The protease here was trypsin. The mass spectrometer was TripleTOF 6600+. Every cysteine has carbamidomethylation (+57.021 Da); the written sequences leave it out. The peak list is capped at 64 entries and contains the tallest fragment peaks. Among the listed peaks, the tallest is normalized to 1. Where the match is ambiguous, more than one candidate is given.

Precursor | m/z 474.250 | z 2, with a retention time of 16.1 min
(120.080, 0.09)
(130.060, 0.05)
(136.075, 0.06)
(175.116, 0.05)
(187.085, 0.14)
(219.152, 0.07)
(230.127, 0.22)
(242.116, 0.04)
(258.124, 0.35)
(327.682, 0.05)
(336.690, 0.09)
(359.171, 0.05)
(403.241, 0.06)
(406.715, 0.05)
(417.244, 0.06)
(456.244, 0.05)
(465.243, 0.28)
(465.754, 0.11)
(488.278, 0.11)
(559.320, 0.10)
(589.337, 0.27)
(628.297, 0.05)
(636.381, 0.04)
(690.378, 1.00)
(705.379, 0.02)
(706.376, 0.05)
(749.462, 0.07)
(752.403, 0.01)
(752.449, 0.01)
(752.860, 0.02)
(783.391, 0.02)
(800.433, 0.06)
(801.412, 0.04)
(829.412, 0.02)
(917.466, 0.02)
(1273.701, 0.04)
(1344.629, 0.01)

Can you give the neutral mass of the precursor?
946.485 Da [(m/z − 1.00728) × 2].

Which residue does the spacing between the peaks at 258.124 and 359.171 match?
The spacing of 101.047 matches threonine (T), whose residue mass is 101.048.

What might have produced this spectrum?
AWTTAELR [99%]

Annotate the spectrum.
175.116 [y(1)], 417.244 [y(3)], 488.278 [y(4)], 589.337 [y(5)], 690.378 [y(6)], 258.124 [b(2)], 359.171 [b(3)], 336.690 [y(6)-H2O(2+)], 230.127 [a(2)], 465.243 [parent-H2O(2+)]

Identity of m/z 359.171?
That's b(3) at m/z 359.171, in other words the first 3 residues (AWT), charge 1+.

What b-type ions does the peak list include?
b2 and b3.